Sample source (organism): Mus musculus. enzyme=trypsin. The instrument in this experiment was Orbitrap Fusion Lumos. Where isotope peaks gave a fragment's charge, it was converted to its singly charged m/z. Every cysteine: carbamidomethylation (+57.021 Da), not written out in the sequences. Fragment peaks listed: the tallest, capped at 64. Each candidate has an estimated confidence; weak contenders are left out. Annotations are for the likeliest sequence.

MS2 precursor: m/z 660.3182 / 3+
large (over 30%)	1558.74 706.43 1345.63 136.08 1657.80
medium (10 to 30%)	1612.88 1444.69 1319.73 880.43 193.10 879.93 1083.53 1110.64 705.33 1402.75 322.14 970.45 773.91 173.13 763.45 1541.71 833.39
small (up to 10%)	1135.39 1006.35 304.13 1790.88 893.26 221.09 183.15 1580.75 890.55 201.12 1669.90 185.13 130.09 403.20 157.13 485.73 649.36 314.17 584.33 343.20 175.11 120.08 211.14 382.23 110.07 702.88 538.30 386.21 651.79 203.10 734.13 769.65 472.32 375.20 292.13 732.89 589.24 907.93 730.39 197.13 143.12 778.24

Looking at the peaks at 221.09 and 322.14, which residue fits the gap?
The spacing of 101.05 matches threonine (T), whose residue mass is 101.05.

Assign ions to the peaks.
ion	m/z
y3 +NPR	386.21
y6 +GFD	705.33
y7 +Q	833.39
y8 +H	970.45
y8 2+	485.73
y9 +I	1083.53
y11 +FD	1345.63
y12 +V	1444.69
y13 +N	1558.74
y14 +V	1657.80
y15 2+ +T	879.93
b2 +GY	221.09
b3 +T	322.14
y13-NH3	1541.71
b3-H2O	304.13
b4-H2O	403.20
a2	193.10
internal TV-CO	173.13
internal TV	201.12
immonium H	110.07
immonium F	120.08
immonium Y	136.08

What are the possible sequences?
GYTVNVFDIHQGFDNPR - secure, 99%